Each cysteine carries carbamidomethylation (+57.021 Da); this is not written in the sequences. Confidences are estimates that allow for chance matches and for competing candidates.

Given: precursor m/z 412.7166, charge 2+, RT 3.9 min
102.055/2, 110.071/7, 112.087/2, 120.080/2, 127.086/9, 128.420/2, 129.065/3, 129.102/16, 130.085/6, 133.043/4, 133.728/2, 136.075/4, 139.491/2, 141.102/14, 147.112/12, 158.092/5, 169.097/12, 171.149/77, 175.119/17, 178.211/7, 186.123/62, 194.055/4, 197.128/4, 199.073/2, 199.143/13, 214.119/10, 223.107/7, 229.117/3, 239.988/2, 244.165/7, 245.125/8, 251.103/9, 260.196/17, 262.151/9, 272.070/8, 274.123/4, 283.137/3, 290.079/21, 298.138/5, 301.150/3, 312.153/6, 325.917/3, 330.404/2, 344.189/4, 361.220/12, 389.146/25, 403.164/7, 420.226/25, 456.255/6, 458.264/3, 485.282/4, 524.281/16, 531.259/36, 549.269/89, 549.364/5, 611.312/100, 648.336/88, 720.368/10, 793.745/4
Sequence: NVSYVSR [almost certain, 98%]
Formula: C35H57N11O12; Calculated mass: 823.4188 Da; Share of listed intensity explained: 30%; Bond coverage: 5 of 6; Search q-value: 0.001
Fragment ions: {"imm. R-NH3": 112.087, "imm. Y": 136.075, "y1-NH3+": 158.092, "y1+": 175.119, "a2+": 186.123, "b2+": 214.119, "y2-NH3+": 245.125, "y2+": 262.151, "b3-H2O+": 283.137, "b3+": 301.150, "y3-NH3+": 344.189, "y3+": 361.220, "y4+": 524.281, "y5+": 611.312}

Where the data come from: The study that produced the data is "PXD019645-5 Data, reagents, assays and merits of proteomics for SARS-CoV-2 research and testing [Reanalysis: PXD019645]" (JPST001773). Digestion protease: trypsin. Note that the instrument was Orbitrap Fusion Lumos.